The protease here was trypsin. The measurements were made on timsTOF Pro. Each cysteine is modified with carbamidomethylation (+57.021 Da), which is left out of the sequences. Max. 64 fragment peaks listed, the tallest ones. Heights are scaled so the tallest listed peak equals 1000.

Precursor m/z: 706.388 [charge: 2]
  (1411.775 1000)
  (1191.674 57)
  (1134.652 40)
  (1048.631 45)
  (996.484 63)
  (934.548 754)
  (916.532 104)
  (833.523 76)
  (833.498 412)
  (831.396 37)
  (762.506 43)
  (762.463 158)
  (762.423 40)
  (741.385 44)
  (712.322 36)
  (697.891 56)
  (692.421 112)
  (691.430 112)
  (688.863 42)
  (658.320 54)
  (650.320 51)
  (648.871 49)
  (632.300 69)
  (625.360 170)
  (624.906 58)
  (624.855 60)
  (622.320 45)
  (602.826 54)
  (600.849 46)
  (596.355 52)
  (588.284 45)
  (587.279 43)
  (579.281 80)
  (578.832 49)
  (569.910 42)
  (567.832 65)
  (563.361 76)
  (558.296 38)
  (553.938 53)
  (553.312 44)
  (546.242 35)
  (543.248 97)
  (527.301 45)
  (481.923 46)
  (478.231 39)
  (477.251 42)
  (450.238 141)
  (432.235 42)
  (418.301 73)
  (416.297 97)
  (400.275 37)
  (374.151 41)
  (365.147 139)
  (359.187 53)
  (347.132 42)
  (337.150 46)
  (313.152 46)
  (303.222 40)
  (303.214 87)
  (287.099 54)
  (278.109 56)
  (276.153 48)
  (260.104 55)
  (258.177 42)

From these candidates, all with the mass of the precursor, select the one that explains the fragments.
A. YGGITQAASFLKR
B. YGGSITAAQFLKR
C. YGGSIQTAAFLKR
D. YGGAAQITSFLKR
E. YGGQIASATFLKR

It is B, YGGSITAAQFLKR. Matched b and y ion counts: 10 for A, 18 for B, 13 for C, 10 for D and 10 for E.

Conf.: secure, 99%
Explained peaks:
b3-H2O 260.104
b3 278.109
y2 303.214
a4 337.150
b4-H2O 347.132
b4 365.147
y3 416.297
a5 450.238
b5 478.231
y4 563.361
y10^2+ 567.832
b6 579.281
y11^2+ 596.355
a7 622.320
y12^2+ 624.855
b7-H2O 632.300
b7 650.320
y5 691.430
y6 762.463
b9-H2O 831.396
y7 833.498
y8-H2O 916.532
y8 934.548
b10 996.484
y10 1134.652
y11 1191.674
parent 1411.775